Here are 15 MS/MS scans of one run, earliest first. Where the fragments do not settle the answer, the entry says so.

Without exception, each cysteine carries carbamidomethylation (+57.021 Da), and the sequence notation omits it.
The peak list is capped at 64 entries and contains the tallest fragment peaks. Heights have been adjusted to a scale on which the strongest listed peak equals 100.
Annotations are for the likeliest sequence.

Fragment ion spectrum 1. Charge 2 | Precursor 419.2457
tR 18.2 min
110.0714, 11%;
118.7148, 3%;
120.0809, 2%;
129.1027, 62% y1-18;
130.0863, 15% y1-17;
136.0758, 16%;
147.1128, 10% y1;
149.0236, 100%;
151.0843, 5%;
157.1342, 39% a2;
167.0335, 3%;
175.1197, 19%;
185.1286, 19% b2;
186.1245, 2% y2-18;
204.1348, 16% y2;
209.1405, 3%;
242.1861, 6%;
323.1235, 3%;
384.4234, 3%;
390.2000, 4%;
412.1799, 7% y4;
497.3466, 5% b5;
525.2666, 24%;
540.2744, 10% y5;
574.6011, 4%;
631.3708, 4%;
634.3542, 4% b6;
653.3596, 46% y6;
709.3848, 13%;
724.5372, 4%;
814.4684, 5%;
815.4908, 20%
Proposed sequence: ALLKADGK + a sodium ion in place of a proton (+21.982 Da) (site open)
Probability: 90%
Alternative assignments: none
Protein: Enolase (eno, A0AAE6M6D2); Location: 191-198

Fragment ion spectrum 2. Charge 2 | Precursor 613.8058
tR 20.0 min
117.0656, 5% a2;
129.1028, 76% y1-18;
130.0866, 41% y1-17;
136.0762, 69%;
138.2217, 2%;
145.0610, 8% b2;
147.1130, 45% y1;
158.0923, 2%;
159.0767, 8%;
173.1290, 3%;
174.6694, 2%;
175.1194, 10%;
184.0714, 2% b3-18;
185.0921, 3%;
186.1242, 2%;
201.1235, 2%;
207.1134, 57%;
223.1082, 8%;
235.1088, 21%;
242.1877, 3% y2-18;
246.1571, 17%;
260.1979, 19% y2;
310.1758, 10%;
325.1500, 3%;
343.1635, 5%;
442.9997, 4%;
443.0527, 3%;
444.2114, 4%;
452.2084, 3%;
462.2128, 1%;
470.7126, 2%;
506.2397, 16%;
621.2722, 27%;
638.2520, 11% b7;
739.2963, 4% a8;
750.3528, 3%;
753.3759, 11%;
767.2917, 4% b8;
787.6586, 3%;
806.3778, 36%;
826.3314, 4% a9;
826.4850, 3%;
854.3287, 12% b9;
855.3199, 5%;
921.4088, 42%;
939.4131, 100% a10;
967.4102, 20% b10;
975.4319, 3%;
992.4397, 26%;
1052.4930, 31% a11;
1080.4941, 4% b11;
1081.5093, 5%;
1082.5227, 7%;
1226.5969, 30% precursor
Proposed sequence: GSGGNKDESILK with a sodium ion in place of a proton (+21.982 Da) (unlocalised)
Probability: 90%
Alternative assignments: none
Protein: Phosphate acetyltransferase (pta, A0A0B7GS72); Location: 215-226

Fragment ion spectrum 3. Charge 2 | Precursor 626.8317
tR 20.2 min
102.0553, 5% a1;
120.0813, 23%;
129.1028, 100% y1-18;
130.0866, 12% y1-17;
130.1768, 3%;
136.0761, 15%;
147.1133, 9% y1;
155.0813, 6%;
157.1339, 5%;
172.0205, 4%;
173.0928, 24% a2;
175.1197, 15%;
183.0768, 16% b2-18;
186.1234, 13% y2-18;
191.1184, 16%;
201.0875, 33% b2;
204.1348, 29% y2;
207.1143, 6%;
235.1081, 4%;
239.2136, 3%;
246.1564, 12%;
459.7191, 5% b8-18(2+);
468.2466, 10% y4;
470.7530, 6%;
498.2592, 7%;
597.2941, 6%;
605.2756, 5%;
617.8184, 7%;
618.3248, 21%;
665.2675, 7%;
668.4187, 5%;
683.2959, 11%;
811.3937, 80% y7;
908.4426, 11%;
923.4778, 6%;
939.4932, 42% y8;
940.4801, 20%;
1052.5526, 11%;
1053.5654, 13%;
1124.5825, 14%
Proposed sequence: EAIKNQTELGK + a sodium ion in place of a proton (+21.982 Da) (site open)
Probability: 90%
Alternative assignments: none
Protein: Adenylate kinase (adk, A0A0B7GTS1); Location: 37-47

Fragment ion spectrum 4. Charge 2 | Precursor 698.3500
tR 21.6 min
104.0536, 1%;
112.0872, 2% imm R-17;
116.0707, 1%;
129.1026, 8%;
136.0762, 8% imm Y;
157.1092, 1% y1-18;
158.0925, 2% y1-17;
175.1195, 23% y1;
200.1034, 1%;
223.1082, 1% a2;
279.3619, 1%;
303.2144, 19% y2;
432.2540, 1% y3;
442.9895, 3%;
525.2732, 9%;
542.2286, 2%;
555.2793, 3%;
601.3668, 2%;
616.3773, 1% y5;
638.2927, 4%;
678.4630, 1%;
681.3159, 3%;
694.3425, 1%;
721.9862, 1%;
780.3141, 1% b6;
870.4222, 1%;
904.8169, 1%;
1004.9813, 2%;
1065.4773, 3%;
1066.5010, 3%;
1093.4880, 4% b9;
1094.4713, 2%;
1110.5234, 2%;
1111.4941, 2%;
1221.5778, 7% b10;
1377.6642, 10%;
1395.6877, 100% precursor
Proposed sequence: YSSKYELAEKR with a sodium ion in place of a proton (+21.982 Da) (unlocalised)
Probability: 40%
Alternative assignments: none

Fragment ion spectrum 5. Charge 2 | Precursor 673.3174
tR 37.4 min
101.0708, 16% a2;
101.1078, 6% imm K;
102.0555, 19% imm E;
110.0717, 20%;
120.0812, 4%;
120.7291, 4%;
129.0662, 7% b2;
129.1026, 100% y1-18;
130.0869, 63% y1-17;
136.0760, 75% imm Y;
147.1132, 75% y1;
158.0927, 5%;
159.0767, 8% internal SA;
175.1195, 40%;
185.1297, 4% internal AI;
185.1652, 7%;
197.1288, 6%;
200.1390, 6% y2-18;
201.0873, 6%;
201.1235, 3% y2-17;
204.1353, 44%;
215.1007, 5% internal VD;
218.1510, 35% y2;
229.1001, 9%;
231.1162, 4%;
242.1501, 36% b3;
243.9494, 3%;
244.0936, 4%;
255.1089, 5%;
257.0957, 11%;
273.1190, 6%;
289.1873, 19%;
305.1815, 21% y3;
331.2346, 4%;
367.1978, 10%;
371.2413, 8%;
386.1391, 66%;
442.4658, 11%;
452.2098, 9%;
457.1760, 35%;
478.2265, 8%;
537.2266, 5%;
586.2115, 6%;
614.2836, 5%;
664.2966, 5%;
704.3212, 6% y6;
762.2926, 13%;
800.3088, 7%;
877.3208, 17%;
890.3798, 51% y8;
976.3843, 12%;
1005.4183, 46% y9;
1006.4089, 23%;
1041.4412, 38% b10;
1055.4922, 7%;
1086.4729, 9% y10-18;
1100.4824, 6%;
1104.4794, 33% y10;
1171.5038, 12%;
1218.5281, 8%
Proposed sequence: GAIVDGEVYDSAK plus a sodium ion in place of a proton (+21.982 Da), site not determined
Probability: 90%
Alternative assignments: none
Protein: Large ribosomal subunit protein uL10 (rplJ, A0A0B7GYU5); Location: 114-126

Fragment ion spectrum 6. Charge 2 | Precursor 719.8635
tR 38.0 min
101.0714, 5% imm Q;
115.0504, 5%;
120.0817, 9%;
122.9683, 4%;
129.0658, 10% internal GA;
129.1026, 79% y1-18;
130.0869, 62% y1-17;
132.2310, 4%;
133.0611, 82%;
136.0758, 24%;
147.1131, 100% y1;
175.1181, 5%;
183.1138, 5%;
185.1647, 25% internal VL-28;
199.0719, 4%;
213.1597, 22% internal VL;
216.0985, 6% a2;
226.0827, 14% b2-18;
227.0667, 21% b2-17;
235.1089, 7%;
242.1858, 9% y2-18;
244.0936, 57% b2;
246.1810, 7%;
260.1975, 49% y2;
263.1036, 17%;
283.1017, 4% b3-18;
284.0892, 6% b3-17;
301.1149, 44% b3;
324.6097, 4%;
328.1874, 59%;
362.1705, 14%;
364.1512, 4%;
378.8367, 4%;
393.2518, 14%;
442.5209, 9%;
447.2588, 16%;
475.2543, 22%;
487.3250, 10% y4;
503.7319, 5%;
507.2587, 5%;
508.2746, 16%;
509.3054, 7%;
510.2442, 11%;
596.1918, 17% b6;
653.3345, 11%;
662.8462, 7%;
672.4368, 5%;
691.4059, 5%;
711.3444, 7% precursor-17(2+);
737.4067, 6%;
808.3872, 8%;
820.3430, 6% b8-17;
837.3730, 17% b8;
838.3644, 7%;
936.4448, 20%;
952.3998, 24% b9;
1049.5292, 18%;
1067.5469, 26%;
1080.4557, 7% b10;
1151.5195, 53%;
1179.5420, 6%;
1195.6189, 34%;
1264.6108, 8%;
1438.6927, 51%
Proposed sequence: DQGASDKIDQVLK with a sodium ion in place of a proton (+21.982 Da); the site is not settled
Probability: 90%
Alternative assignments: none
Protein: Oxaloacetate decarboxylase alpha chain (oadA, A0A0B7GW12); Location: 310-322

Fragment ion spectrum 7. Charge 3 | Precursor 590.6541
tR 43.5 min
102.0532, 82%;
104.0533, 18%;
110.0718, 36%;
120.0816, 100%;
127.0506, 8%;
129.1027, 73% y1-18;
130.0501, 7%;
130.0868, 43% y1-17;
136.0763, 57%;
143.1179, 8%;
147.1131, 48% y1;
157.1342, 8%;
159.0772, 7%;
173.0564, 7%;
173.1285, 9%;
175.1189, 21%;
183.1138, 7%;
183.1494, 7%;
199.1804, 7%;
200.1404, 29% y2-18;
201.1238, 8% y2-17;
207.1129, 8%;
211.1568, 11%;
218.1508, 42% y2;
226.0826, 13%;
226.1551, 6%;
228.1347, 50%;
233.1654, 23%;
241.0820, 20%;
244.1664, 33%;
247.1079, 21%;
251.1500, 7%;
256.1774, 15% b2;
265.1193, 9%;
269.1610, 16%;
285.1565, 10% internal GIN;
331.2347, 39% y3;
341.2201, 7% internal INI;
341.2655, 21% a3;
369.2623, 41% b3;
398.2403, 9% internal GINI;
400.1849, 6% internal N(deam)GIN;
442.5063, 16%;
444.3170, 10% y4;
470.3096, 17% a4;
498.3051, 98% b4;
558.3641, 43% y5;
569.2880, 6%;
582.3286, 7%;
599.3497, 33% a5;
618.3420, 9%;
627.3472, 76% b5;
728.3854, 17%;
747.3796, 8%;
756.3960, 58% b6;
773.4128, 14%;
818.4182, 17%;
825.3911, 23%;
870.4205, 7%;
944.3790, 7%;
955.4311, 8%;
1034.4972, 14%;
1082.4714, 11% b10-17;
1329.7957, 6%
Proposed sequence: RVLEEENGN(deam)GINIIAK
Probability: 55%
Alternative assignments: RVLEEEN(deam)GNGINIIAK, 30%
Protein: Pyruvate kinase (pyk, A0AAE6M8U2); Location: 204-219

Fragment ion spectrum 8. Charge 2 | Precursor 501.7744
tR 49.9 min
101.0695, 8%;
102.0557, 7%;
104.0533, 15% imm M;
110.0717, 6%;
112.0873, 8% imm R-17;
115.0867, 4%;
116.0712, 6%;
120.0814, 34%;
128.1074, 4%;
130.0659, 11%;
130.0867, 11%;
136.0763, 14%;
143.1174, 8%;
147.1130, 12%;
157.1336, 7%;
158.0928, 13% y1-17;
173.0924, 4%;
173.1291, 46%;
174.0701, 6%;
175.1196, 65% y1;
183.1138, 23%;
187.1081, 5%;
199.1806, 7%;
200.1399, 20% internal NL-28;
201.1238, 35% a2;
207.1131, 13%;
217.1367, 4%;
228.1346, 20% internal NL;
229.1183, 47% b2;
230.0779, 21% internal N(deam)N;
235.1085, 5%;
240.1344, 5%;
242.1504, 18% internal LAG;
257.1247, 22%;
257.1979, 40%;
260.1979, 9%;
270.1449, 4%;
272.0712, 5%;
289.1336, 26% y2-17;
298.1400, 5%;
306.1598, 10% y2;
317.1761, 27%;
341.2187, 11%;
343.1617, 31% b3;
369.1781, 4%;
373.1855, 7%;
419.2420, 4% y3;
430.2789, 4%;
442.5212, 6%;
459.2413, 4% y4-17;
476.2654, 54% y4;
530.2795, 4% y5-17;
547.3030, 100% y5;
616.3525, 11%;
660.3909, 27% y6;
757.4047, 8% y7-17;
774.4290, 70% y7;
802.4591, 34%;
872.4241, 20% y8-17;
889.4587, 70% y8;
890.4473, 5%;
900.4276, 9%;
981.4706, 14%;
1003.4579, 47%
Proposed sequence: IN(deam)NLAGLMR
Probability: 99%
Alternative assignments: none
Share of listed intensity explained: 57%; Cleavages seen: 8 of 8; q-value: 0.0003; Protein: Formate acetyltransferase (pflB, A0AAE6IX37); Location: 673-681

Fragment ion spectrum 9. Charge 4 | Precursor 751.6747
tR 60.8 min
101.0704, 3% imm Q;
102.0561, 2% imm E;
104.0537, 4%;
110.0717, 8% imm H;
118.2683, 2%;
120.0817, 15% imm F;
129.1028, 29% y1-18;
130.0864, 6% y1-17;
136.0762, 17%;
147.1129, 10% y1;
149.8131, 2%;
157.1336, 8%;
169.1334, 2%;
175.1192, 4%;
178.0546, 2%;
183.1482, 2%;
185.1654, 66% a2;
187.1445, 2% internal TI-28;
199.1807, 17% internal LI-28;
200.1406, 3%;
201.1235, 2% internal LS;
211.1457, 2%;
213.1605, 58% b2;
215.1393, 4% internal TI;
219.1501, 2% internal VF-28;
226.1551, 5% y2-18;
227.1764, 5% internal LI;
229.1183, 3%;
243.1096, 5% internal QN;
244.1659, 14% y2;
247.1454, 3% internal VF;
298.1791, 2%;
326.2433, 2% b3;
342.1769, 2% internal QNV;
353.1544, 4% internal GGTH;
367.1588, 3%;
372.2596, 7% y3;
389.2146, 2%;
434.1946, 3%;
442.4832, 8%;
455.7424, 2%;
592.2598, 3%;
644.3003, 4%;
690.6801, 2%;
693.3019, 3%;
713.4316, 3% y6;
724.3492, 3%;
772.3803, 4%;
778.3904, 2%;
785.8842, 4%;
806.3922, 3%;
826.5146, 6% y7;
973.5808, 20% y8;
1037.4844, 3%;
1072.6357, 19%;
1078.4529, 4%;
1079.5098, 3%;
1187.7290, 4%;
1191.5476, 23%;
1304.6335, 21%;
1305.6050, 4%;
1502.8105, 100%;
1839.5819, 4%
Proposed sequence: VLILGGTHPNEPSSNLSTIVFIQNVKPK via the M+1 peak
Probability: 85%
Alternative assignments: none
Share of listed intensity explained: 52%; Cleavages seen: 8 of 27; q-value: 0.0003; Protein: Succinylglutamate desuccinylase (FUT82_07275, A0AAE6M7X5); Location: 75-102

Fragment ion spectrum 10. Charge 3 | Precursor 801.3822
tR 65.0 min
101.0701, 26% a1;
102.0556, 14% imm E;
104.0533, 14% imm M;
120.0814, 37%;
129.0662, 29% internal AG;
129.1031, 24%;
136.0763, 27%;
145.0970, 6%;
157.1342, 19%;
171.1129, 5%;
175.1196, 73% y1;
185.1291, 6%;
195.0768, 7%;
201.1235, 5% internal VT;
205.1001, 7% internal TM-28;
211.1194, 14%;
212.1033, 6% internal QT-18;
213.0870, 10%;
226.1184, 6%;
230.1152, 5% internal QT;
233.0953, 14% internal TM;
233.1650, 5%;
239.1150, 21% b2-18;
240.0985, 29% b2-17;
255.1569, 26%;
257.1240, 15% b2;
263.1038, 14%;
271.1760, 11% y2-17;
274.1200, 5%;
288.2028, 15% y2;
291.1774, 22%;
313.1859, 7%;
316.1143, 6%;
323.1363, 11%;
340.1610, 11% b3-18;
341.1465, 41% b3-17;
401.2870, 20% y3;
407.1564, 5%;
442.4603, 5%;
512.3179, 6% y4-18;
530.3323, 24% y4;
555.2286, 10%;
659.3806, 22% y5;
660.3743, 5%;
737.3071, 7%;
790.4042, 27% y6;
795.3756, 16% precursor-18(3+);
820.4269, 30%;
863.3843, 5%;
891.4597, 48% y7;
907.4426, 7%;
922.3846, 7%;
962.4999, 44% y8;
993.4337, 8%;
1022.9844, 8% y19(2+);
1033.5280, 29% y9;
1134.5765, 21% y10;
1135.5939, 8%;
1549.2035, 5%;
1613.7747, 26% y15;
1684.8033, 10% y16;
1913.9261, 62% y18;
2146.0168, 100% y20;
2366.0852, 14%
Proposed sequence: QQTMTQAAGVTETAATMEEIIR with a sodium ion in place of a proton (+21.982 Da); the site is not settled
Probability: 90%
Alternative assignments: none

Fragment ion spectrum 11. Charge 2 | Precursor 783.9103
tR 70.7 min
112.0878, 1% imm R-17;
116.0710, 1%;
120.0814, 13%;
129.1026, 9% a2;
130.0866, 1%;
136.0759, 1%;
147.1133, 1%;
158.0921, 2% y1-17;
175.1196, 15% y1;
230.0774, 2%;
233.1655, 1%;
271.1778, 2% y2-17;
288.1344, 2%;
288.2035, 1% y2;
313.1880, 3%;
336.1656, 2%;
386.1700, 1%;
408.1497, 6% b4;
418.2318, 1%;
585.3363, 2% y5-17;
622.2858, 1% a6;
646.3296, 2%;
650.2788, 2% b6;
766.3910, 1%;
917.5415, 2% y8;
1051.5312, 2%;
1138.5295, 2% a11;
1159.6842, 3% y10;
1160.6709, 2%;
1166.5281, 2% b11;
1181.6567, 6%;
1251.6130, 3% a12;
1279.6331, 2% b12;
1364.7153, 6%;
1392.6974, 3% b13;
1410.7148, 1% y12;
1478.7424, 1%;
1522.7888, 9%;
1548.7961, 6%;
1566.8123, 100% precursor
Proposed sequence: GVNDLETLTNSLLR and a sodium ion in place of a proton (+21.982 Da), position not fixed by the fragments
Probability: 40%
Alternative assignments: none

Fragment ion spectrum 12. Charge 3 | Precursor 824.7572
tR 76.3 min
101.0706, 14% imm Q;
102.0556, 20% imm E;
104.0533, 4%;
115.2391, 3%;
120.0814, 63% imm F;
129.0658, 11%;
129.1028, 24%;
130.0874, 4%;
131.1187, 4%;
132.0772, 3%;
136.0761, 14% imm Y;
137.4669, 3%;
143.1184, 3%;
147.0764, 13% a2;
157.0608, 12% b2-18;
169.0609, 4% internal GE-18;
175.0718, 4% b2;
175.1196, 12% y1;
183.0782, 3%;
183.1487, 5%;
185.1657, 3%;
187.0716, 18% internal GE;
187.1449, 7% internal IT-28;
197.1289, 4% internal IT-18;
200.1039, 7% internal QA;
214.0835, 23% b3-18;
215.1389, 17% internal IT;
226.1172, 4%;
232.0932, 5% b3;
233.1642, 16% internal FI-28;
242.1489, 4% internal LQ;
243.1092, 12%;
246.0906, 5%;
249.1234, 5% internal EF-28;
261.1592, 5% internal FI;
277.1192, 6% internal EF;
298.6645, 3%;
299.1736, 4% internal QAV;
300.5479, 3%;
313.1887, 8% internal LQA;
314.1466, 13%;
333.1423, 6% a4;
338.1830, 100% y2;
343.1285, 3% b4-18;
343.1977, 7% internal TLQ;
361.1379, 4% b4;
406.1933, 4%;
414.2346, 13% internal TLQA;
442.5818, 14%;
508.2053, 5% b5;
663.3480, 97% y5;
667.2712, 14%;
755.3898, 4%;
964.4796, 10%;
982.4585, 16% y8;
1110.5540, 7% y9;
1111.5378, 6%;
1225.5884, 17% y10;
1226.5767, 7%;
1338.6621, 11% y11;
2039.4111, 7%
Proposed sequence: SSGEFITLQAVIDKGFDPIDYR via the M+1 peak
Probability: 99%
Alternative assignments: none
Share of listed intensity explained: 77%; Cleavages seen: 11 of 21; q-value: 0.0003; Protein: Cysteine--tRNA ligase (cysS, A0A0B7GS82); Location: 283-304

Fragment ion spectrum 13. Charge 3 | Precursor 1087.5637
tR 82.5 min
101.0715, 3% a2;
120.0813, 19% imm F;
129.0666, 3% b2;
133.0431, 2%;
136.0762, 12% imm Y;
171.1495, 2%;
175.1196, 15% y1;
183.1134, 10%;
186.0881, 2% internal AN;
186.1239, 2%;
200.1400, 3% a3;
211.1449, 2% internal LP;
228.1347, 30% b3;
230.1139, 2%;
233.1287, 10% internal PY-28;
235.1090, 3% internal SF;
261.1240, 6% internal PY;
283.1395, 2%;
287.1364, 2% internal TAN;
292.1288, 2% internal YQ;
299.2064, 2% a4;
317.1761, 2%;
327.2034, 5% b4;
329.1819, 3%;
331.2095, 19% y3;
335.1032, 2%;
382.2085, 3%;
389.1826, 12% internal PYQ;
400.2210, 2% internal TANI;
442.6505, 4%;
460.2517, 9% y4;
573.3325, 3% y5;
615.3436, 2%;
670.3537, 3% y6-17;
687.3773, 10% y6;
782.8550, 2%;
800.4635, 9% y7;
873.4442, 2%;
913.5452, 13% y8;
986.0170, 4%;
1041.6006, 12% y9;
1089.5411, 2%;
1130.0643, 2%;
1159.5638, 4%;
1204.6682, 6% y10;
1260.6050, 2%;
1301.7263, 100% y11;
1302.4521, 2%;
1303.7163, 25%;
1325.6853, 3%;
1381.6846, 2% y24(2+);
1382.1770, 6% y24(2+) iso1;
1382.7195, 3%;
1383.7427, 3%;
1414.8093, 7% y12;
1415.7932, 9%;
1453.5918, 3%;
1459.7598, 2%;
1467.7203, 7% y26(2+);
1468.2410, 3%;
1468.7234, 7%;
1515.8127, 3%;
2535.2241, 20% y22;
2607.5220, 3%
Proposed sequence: GAVVTANIYNTADNSSFVLPYQLLNIEGVR with a sodium ion in place of a proton (+21.982 Da) (unlocalised)
Probability: 90%
Alternative assignments: none
Protein: 5'-nucleotidase, C-terminal domain protein (Modular protein) (FUT82_02800, A0A0B7GW18); Location: 170-199

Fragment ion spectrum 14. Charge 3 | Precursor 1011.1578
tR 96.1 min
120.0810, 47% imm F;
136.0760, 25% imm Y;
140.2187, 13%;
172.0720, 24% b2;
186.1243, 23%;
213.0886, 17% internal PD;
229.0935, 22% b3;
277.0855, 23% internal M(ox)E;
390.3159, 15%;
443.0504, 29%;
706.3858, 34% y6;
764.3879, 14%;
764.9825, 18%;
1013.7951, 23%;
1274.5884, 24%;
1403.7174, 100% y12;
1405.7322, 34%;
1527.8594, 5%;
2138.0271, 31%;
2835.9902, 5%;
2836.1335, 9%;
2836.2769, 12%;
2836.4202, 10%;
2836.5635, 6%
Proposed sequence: NGGIM(ox)EIEAYFADTVPDIEKDLEAFAR via the M+1 peak
Probability: 60%
Alternative assignments: none

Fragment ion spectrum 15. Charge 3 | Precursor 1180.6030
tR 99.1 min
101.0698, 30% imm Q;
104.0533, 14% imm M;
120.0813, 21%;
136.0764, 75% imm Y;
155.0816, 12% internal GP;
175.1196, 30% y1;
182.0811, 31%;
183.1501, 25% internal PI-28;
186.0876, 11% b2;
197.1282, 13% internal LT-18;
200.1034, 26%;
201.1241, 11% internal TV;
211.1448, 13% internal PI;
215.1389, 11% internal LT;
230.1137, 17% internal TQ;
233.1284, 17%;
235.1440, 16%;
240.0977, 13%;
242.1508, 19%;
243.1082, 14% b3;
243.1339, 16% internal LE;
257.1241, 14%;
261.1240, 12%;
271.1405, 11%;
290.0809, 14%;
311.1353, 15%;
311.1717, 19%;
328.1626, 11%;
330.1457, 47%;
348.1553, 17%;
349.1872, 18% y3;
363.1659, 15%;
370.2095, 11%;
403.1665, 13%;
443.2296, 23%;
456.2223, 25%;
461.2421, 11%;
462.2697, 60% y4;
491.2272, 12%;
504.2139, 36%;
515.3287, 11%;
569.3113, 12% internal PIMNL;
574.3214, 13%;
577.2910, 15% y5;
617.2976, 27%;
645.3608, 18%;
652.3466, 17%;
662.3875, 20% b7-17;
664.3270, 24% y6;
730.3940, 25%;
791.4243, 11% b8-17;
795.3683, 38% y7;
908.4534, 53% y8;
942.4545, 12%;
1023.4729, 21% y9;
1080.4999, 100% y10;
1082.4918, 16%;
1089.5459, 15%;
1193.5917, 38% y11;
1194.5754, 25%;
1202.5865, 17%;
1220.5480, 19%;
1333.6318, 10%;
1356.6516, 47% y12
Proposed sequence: NAGPILLEPIMNLTVYVDTQYLGDIMSDLSSR via the M+1 peak
Probability: 85%
Alternative assignments: none
Share of listed intensity explained: 53%; Cleavages seen: 13 of 31; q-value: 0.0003; Protein: Elongation factor G (fusA, A0A0B7GUM4); Location: 587-618

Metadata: Sample conditions: material: cell pellet. The protease used was trypsin. Spectrometer: Q Exactive.